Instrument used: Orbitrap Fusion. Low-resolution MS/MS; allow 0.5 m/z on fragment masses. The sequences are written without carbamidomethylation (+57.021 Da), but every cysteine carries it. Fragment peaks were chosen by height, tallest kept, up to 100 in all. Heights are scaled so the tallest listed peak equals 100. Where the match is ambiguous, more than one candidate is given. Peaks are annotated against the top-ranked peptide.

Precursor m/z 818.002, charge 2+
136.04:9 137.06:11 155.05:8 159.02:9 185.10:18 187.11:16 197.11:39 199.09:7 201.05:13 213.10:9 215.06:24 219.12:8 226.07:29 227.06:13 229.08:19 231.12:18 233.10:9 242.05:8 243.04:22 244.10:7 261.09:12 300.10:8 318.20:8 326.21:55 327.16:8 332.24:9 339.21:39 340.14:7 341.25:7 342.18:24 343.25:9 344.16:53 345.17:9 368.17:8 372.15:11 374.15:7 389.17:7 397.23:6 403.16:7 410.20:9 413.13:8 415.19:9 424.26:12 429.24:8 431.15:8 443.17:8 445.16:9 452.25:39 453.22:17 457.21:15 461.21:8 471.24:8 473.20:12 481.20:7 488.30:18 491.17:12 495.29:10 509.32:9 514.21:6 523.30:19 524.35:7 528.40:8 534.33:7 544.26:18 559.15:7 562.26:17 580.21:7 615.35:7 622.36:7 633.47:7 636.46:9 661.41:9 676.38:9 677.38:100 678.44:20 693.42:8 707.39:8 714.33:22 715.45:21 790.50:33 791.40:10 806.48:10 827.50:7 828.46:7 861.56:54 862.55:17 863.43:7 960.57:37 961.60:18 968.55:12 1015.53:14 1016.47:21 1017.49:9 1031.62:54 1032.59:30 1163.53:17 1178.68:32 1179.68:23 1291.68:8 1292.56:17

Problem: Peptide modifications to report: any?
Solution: Yes, namely a heavy SILAC label on K15.

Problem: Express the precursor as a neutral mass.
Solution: That works out to 1633.989 Da: (m/z − 1.00728) × 2.

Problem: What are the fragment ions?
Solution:
- 155.05: y1
- 226.07: y2
- 339.21: y3
- 452.25: y4
- 580.21: y5
- 677.38: y6
- 790.50: y7
- 861.56: y8
- 960.57: y9
- 1031.62: y10
- 1178.68: y11
- 1291.68: y12
- 215.06: b2
- 344.16: b3
- 457.21: b4
- 137.06: y1-H2O
- 562.26: y5-H2O
- 197.11: b2-H2O
- 326.21: b3-H2O
- 827.50: b8-H2O
- 187.11: a2
- 429.24: a4
- 678.44: y6 M+1
- 791.40: y7 M+1
- 862.55: y8 M+1
- 961.60: y9 M+1
- 1032.59: y10 M+1
- 1179.68: y11 M+1

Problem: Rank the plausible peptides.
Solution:
* ITELFAVALPQLLAK[Label:13C(6)15N(2)] (confidence 99%)

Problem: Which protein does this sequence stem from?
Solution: Cohesin subunit SA-2 (STAG2, Q8N3U4), residues 563 to 577.